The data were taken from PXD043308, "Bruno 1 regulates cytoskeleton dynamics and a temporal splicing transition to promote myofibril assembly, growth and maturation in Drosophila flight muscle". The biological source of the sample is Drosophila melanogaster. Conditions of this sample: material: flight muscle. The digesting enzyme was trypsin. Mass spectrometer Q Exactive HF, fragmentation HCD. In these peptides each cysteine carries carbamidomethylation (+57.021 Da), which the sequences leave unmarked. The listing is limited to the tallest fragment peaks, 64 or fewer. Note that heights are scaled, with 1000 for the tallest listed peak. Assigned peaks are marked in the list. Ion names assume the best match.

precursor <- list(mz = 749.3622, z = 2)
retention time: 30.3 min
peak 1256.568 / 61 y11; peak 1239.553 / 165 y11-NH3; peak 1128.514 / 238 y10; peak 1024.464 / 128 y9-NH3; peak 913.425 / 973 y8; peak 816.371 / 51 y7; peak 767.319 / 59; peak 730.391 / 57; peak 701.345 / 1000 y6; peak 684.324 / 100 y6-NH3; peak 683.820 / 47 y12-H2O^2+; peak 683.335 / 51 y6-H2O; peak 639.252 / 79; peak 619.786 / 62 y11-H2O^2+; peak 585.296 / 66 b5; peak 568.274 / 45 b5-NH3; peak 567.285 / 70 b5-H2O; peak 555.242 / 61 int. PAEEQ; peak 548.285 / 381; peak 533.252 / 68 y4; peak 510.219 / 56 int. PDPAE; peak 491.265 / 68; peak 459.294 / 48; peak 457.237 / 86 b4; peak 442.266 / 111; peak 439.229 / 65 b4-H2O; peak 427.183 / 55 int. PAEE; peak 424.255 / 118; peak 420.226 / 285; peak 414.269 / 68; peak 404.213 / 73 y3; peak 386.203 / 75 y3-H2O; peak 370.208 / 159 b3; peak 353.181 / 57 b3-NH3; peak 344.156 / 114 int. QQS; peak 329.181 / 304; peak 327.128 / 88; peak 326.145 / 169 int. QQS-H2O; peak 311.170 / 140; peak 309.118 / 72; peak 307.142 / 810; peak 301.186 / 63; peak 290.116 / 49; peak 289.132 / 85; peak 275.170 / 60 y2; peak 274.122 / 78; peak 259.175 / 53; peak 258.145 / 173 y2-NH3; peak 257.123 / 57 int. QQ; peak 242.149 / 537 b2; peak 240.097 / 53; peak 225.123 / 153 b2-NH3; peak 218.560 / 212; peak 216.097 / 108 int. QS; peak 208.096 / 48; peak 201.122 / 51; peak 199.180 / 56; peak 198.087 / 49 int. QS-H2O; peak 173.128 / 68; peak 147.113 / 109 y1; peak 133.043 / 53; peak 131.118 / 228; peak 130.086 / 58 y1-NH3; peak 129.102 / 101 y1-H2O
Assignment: LQQSQPDPAEEQK (0.99)
Molecular formula: C62H100N18O25
Calculated mass: 1496.7107 Da
Error: -0.6 ppm
Share of listed intensity explained: 59%
Bond coverage: 10 of 12
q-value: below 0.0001
Source protein: RH17559p (Tom5, Q8IRD0)
Measured neutral mass: 1496.710 Da
Residues whose order the peaks leave open: L1-Q2, P8-A9